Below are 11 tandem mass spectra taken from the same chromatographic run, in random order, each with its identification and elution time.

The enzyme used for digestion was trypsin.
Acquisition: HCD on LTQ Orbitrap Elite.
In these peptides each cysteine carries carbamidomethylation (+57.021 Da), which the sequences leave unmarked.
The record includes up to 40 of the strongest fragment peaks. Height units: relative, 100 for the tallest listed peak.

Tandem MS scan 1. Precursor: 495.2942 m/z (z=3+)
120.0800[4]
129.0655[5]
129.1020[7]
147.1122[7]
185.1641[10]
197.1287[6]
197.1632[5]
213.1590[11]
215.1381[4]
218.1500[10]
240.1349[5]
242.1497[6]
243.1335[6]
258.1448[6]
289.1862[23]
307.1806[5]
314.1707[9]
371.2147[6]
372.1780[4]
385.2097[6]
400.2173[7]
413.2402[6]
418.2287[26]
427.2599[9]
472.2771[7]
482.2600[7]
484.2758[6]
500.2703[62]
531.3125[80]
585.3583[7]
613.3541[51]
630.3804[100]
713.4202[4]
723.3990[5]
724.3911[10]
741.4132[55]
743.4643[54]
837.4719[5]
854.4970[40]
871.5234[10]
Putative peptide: KEEILQIVLEAAK (confidence 0.99)
Explained peaks: 147.1122 y1 | 218.1500 y2 | 289.1862 y3 | 418.2287 y4 | 531.3125 y5 | 630.3804 y6 | 743.4643 y7 | 871.5234 y8 | 258.1448 b2 | 500.2703 b4 | 613.3541 b5 | 307.1806 b5 2+ | 741.4132 b6 | 854.4970 b7 | 129.1020 y1-H2O | 400.2173 y4-H2O | 427.2599 y8-H2O 2+ | 240.1349 b2-H2O | 482.2600 b4-H2O | 723.3990 b6-H2O | 724.3911 b6-NH3 | 837.4719 b7-NH3 | 472.2771 a4 | 585.3583 a5 | 713.4202 a6 | 185.1641 internal IV-CO | 213.1590 internal IV | 215.1381 internal EI-CO | 242.1497 internal LQ | 243.1335 internal EI | 314.1707 internal LEA | 372.1780 internal EEI | 385.2097 internal LEAA | 413.2402 internal VLEA | 484.2758 internal EILQ
RT: 48.5 min

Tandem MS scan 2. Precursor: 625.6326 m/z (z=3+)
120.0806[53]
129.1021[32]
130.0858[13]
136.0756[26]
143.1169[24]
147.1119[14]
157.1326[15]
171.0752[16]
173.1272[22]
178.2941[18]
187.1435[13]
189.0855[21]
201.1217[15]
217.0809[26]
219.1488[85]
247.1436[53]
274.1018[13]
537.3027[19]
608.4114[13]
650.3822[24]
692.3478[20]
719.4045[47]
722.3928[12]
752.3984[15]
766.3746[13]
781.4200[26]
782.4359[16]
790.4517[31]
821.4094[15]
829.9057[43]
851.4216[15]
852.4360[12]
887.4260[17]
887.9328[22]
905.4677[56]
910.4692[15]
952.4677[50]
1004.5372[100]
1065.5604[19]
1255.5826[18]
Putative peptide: TDGAFKDETEMLNYLK (confidence 0.99)
Explained peaks: 147.1119 y1 | 537.3027 y4 | 650.3822 y5 | 781.4200 y6 | 910.4692 y7 | 1255.5826 y10 | 692.3478 y11 2+ | 829.9057 y14 2+ | 887.4260 y15 2+ | 217.0809 b2 | 274.1018 b3 | 129.1021 y1-H2O | 130.0858 y1-NH3 | 189.0855 a2 | 120.0806 imm F | 136.0756 imm Y | 887.9328 y15 2+ M+1
RT: 44.3 min

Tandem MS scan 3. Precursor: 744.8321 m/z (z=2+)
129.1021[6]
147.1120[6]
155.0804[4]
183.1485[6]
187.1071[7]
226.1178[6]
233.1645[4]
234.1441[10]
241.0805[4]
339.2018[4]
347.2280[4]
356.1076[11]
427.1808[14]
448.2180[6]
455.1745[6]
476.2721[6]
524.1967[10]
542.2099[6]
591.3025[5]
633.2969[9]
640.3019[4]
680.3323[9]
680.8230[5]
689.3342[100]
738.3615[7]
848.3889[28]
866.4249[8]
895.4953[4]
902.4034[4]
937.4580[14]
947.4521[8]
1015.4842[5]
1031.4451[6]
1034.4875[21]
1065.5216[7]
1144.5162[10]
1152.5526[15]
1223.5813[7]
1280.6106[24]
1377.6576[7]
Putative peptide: (-17.03)-QEDVSVSQGQWDK (confidence 0.99)
Explained peaks: 147.1120 y1 | 448.2180 y3 | 633.2969 y5 | 848.3889 y7 | 947.4521 y8 | 1034.4875 y9 | 241.0805 b2 | 356.1076 b3 | 455.1745 b4 | 542.2099 b5 | 129.1021 y1-H2O | 524.1967 b5-H2O | 427.1808 a4
RT: 34.8 min

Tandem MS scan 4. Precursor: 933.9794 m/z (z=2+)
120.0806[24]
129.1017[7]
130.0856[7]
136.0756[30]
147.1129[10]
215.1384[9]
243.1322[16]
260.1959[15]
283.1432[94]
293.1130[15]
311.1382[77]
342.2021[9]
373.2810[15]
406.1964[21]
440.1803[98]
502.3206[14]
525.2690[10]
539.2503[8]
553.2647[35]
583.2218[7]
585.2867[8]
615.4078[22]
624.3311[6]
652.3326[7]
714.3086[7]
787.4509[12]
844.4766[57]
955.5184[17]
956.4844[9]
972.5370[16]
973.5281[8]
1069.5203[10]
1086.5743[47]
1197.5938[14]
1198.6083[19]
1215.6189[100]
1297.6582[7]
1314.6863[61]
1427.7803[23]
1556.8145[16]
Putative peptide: FYELVENQGGDLELLK (confidence 0.99)
Explained peaks: 147.1129 y1 | 260.1959 y2 | 373.2810 y3 | 502.3206 y4 | 615.4078 y5 | 787.4509 y7 | 844.4766 y8 | 972.5370 y9 | 1086.5743 y10 | 1215.6189 y11 | 1314.6863 y12 | 1427.7803 y13 | 1556.8145 y14 | 311.1382 b2 | 440.1803 b3 | 553.2647 b4 | 652.3326 b5 | 129.1017 y1-H2O | 130.0856 y1-NH3 | 955.5184 y9-NH3 | 1297.6582 y12-NH3 | 283.1432 a2 | 525.2690 a4 | 215.1384 internal EL-CO | 243.1322 internal EL | 293.1130 internal YE | 342.2021 internal ELV | 406.1964 internal YEL | 120.0806 imm F | 136.0756 imm Y
RT: 47.8 min

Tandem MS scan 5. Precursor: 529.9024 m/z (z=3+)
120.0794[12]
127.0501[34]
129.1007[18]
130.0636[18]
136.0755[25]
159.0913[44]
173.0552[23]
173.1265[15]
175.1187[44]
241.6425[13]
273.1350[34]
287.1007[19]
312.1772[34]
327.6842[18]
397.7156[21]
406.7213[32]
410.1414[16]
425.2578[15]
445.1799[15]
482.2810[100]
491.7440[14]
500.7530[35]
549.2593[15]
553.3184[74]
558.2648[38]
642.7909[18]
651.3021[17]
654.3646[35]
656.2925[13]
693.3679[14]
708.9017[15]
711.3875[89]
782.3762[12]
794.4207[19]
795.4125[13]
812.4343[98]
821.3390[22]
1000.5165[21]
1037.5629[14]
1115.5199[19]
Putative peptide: GDNWDGMTGTAGIHR (confidence 0.99)
Explained peaks: 175.1187 y1 | 312.1772 y2 | 425.2578 y3 | 482.2810 y4 | 241.6425 y4 2+ | 553.3184 y5 | 654.3646 y6 | 327.6842 y6 2+ | 711.3875 y7 | 812.4343 y8 | 406.7213 y8 2+ | 500.7530 y10 2+ | 1115.5199 y11 | 558.2648 y11 2+ | 651.3021 y12 2+ | 173.0552 b2 | 287.1007 b3 | 693.3679 y7-H2O | 794.4207 y8-H2O | 795.4125 y8-NH3 | 397.7156 y8-H2O 2+ | 491.7440 y10-H2O 2+ | 549.2593 y11-H2O 2+ | 642.7909 y12-NH3 2+ | 159.0913 imm W
RT: 31.3 min

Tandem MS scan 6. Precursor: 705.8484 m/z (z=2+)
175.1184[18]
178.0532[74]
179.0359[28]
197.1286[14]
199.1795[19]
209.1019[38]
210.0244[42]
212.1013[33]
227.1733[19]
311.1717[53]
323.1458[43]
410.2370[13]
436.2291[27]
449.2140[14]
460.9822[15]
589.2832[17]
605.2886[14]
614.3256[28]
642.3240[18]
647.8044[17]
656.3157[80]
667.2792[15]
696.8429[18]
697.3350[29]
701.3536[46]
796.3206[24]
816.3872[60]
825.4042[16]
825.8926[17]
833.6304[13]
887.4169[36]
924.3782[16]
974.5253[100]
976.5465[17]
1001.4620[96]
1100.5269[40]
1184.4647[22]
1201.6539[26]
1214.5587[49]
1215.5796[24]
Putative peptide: VPNVNADSPVNER (confidence 0.99)
Explained peaks: 175.1184 y1 | 614.3256 y5 | 701.3536 y6 | 816.3872 y7 | 887.4169 y8 | 1001.4620 y9 | 1100.5269 y10 | 1214.5587 y11 | 656.3157 y12 2+ | 197.1286 b2 | 311.1717 b3 | 410.2370 b4 | 647.8044 y12-NH3 2+ | 696.8429 precursor-H2O 2+ | 697.3350 precursor-NH3 2+ | 212.1013 internal PN
RT: 26.9 min

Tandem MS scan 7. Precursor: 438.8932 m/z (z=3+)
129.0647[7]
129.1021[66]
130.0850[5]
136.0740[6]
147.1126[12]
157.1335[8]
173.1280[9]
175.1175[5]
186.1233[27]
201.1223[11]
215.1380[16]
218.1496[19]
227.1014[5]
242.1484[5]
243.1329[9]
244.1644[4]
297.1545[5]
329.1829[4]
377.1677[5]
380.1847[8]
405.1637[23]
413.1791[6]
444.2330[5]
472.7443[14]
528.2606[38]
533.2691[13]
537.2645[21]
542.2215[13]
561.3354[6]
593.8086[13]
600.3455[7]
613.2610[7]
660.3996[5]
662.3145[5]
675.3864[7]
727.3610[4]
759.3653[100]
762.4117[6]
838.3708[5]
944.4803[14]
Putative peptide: GALEGKPEWEAK (confidence 0.99)
Explained peaks: 147.1126 y1 | 218.1496 y2 | 533.2691 y4 | 662.3145 y5 | 759.3653 y6 | 380.1847 y6 2+ | 444.2330 y7 2+ | 944.4803 y8 | 472.7443 y8 2+ | 537.2645 y9 2+ | 593.8086 y10 2+ | 129.0647 b2 | 242.1484 b3 | 129.1021 y1-H2O | 130.0850 y1-NH3 | 201.1223 y2-NH3 | 329.1829 y3-H2O | 528.2606 y9-H2O 2+ | 186.1233 internal GK | 215.1380 internal LE-CO | 227.1014 internal PE | 243.1329 internal LE | 413.1791 internal PEW | 542.2215 internal PEWE | 613.2610 internal PEWEA
RT: 26.1 min

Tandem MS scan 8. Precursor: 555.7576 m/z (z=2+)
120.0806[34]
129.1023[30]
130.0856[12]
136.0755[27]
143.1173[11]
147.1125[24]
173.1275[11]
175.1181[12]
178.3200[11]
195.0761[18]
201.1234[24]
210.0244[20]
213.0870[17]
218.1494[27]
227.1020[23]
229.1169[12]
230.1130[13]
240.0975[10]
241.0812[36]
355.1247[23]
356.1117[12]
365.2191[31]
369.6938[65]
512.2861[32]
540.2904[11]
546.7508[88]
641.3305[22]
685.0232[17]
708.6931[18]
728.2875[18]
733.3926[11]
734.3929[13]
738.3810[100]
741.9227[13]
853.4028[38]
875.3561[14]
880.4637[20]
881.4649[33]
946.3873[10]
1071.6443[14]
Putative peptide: QEDPEFFAK (confidence 0.99)
Explained peaks: 147.1125 y1 | 218.1494 y2 | 365.2191 y3 | 512.2861 y4 | 641.3305 y5 | 738.3810 y6 | 369.6938 y6 2+ | 853.4028 y7 | 129.1023 y1-H2O | 130.0856 y1-NH3 | 201.1234 y2-NH3 | 240.0975 b2-H2O | 241.0812 b2-NH3 | 355.1247 b3-H2O | 356.1117 b3-NH3 | 728.2875 b6-H2O | 875.3561 b7-H2O | 946.3873 b8-H2O | 230.1130 a2 | 546.7508 precursor-H2O 2+ | 213.0870 internal DP | 227.1020 internal PE | 120.0806 imm F
RT: 32.6 min

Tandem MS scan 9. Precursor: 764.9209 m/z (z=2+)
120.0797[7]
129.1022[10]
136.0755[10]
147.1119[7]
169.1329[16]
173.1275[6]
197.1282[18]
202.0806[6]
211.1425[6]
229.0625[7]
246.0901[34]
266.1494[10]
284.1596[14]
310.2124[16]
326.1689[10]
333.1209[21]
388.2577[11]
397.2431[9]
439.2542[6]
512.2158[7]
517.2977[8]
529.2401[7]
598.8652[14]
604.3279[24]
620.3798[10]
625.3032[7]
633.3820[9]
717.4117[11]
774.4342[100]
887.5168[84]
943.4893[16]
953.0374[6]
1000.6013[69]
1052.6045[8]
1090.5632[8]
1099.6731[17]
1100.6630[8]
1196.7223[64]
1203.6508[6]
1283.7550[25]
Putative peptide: MNSPVILGISEGALK (confidence 0.99)
Explained peaks: 147.1119 y1 | 388.2577 y4 | 517.2977 y5 | 604.3279 y6 | 717.4117 y7 | 774.4342 y8 | 887.5168 y9 | 1000.6013 y10 | 1099.6731 y11 | 1196.7223 y12 | 598.8652 y12 2+ | 1283.7550 y13 | 246.0901 b2 | 333.1209 b3 | 529.2401 b5 | 129.1022 y1-H2O | 229.0625 b2-NH3 | 512.2158 b5-NH3 | 625.3032 b6-NH3 | 169.1329 internal PV-CO | 197.1282 internal PV | 202.0806 internal NS | 266.1494 internal SPV-H2O | 284.1596 internal SPV | 310.2124 internal PVI | 397.2431 internal SPVI
RT: 46.2 min

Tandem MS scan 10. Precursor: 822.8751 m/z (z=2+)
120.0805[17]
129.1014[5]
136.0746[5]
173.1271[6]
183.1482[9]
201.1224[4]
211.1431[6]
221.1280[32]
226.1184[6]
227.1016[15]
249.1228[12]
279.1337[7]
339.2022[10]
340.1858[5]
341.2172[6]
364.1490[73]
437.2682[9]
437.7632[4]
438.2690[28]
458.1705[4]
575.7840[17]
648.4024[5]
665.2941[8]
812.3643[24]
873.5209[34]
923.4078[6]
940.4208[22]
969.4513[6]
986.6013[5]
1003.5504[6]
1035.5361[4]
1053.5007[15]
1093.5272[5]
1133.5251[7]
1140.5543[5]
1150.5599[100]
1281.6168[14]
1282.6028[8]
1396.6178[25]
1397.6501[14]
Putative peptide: TFDMPLQFNNFRD (confidence 0.99)
Explained peaks: 665.2941 y5 | 812.3643 y6 | 940.4208 y7 | 1053.5007 y8 | 1150.5599 y9 | 575.7840 y9 2+ | 1281.6168 y10 | 1396.6178 y11 | 249.1228 b2 | 364.1490 b3 | 923.4078 y7-NH3 | 1133.5251 y9-NH3 | 221.1280 a2 | 183.1482 internal PL-CO | 211.1431 internal PL | 339.2022 internal PLQ | 120.0805 imm F
RT: 49.0 min

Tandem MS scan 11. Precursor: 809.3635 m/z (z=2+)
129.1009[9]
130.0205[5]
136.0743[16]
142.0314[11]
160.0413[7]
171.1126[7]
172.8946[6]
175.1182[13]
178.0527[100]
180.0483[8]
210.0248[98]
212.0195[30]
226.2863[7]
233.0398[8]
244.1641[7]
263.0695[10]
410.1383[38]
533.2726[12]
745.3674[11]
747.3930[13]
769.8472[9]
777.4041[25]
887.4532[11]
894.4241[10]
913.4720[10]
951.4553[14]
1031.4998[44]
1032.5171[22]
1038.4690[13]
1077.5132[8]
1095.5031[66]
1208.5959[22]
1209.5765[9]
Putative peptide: FDM(+15.99)IGSGM(+15.99)TLTQER (confidence 0.99)
Explained peaks: 175.1182 y1 | 533.2726 y4 | 747.3930 y6 | 894.4241 y7 | 951.4553 y8 | 1038.4690 y9 | 1095.5031 y10 | 1208.5959 y11 | 410.1383 b3 | 887.4532 y8-CH4SO | 1077.5132 y10-H2O
RT: 32.0 min